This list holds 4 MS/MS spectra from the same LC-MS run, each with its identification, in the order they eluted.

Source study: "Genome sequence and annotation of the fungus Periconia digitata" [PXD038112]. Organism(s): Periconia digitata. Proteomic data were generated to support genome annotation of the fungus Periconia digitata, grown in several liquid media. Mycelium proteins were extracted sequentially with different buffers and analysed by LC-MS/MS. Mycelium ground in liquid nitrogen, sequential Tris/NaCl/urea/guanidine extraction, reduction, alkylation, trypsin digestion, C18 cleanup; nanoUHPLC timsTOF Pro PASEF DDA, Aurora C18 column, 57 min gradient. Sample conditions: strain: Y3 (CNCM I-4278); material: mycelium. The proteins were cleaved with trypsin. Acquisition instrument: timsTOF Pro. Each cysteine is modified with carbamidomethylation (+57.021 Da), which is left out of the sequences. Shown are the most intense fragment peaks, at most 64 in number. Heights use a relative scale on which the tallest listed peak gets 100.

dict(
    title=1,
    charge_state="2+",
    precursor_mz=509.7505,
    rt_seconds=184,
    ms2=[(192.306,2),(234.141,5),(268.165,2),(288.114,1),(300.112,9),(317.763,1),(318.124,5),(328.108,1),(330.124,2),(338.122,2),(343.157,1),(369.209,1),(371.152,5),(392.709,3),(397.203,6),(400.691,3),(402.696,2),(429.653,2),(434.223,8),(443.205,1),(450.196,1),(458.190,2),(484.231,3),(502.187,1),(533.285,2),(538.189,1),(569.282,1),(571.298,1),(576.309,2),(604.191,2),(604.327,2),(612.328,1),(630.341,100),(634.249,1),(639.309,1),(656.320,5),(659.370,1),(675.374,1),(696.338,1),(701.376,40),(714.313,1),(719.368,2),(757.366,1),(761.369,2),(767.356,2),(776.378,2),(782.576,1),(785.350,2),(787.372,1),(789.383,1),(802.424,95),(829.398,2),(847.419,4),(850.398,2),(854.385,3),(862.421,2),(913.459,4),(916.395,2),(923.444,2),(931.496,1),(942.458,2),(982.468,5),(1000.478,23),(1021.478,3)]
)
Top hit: SETAPVAESK
Estimated confidence: 0.99
Mods: none; Cleavages seen: 7 of 9
Marked peaks:
630.341	y6
802.424	y8
701.376	y7
300.112	b3-H2O
434.223	y4
397.203	int PVAE
234.141	y2
656.320	b7
371.152	b4-H2O
318.124	b3
913.459	y9-H2O
854.385	b9-H2O
392.709	y8-H2O²⁺
268.165	int APV
533.285	y5
785.350	b8
767.356	b8-H2O
369.209	int TAPV
757.366	a8
612.328	y6-H2O
288.114	int AES

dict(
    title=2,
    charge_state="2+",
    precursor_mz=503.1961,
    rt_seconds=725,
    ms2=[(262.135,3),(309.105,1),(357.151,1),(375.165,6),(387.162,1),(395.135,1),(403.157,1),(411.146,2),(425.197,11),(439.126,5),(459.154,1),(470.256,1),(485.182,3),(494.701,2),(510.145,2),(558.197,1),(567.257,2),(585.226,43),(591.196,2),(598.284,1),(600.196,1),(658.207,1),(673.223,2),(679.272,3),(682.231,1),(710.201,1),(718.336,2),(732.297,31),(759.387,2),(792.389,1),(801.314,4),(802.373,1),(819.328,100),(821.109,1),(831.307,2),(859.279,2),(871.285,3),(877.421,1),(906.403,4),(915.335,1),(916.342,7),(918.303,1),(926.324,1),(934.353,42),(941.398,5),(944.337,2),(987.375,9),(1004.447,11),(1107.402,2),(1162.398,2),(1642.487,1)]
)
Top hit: ADSFCYDK
Estimated confidence: 0.99
Mods: only the fixed ones; Cleavages seen: 7 of 7
Marked peaks:
819.328	y6
585.226	y4
934.353	y7
732.297	y5
425.197	y3
916.342	y7-H2O
439.126	int CYD
801.314	y6-H2O
262.135	y2
859.279	b7
558.197	int SFCY
403.157	b4-H2O
395.135	int SFC

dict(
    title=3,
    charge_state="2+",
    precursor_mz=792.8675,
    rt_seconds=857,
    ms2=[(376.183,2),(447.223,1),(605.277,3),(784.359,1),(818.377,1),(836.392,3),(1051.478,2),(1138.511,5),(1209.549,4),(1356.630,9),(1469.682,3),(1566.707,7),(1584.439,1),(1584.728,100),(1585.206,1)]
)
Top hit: DLFASSQTSEDKEK
Estimated confidence: 0.90
Mods: none; Cleavages seen: 4 of 13
Marked peaks:
1584.728	precursor
1138.511	y10
1209.549	y11
836.392	y7
605.277	y11²⁺
376.183	b3
1051.478	y9
818.377	y7-H2O
447.223	b4
784.359	precursor-NH3²⁺

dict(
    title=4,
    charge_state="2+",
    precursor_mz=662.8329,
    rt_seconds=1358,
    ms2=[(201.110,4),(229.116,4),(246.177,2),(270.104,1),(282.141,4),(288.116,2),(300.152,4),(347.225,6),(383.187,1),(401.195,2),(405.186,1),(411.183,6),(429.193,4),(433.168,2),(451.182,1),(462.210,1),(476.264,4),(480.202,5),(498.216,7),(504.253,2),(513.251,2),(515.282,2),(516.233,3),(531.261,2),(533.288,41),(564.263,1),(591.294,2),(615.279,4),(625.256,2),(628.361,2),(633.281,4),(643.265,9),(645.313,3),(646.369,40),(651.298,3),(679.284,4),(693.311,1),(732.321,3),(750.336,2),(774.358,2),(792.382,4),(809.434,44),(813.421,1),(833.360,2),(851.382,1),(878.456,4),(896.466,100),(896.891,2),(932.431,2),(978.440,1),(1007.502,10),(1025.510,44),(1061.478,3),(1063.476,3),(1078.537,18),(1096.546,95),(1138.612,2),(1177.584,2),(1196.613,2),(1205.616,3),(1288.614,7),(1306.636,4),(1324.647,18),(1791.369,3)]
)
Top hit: EVAESYLGETVK
Estimated confidence: 0.99
Mods: none; Cleavages seen: 9 of 11
Marked peaks:
896.466	y8
1096.546	y10
809.434	y7
1025.510	y9
533.288	y5
646.369	y6
1078.537	y10-H2O
1324.647	precursor
1007.502	y9-H2O
498.216	b5-H2O
411.183	b4-H2O
347.225	y3
878.456	y8-H2O
679.284	b6
429.193	b4
282.141	b3-H2O
476.264	y4
792.382	b7
300.152	b3
229.116	b2
516.233	b5
1061.478	b10-H2O
774.358	b7-H2O
513.251	y9²⁺
1177.584	y11-H2O
628.361	y6-H2O
515.282	y5-H2O
288.116	int AES
246.177	y2
504.253	y9-H2O²⁺
270.104	int AES-H2O
978.440	b9